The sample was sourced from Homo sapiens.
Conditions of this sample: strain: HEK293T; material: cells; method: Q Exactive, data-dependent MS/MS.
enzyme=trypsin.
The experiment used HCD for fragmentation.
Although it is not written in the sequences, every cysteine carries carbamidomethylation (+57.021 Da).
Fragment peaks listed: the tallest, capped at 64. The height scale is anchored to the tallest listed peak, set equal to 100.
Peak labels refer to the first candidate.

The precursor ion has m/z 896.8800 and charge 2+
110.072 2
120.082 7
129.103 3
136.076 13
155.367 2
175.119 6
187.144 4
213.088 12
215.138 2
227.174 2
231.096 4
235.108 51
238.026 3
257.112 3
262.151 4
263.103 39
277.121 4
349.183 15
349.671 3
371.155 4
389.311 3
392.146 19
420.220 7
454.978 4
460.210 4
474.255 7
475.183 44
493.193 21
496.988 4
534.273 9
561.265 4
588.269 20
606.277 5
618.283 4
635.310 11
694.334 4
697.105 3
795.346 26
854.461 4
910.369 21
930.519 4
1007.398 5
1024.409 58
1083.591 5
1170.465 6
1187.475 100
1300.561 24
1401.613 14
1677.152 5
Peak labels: immonium F (120.08), immonium Y (136.08), y1 (175.12), internal TL-CO (187.14), internal ET-H2O (213.09), internal TL (215.14), internal ET (231.10), a2 (235.11), y2 (262.15), b2 (263.10), internal FE (277.12), y3 (349.18), b3 (392.15), y4 (420.22), b4-H2O (475.18), b4 (493.19), b5-H2O (588.27), b5 (606.28), y6-NH3 (618.28), y6 (635.31), y7 (795.35), y8 (910.37), y9 (1024.41), y10 (1187.48), y11 (1300.56), y12 (1401.61)
Rank 1: DFETLYNDCTNASSR - 99%
Chemical formula: C73H109N21O30S
Monoisotopic mass: 1791.7370 Da
Precursor mass error: +4.7 ppm
Backbone bonds with an ion: 12 of 14
Source protein: Dachshund homolog 1 (DACH1, Q9UI36)
Residues: 271-285
Protein's organism: Homo sapiens
Neutral mass: 1791.745 Da
Stretches of unproven order: D1-F2, T10-N11